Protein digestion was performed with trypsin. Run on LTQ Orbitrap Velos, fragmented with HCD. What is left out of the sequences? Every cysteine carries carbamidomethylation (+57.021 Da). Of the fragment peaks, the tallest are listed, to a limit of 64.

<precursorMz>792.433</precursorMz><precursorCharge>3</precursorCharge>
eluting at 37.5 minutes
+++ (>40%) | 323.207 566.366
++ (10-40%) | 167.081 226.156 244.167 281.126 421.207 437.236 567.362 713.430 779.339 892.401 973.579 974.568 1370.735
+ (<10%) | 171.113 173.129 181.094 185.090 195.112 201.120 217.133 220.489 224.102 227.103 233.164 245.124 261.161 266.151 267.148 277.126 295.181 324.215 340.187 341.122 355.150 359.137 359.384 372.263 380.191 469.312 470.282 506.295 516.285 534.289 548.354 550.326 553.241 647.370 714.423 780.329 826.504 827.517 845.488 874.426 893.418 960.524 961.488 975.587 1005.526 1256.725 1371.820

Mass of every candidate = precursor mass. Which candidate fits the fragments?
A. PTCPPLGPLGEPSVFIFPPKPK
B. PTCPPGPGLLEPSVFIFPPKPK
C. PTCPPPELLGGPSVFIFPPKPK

C, namely PTCPPPELLGGPSVFIFPPKPK.

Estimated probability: 0.99
Marked peaks: 171.113 a2, 181.094 b2-H2O, 226.156 y2-H2O, 244.167 y2, 323.207 internal PPK, 340.187 internal PEL, 341.122 b3-H2O, 359.137 b3, 372.263 y3, 421.207 internal PPPE, 437.236 internal PPEL, 469.312 y4, 534.289 internal PPPEL, 553.241 b5, 566.366 y5, 647.370 internal PPPELL, 713.430 y6, 779.339 b7, 826.504 y7, 874.426 b8-H2O, 973.579 y8, 1005.526 b9, 1256.725 y11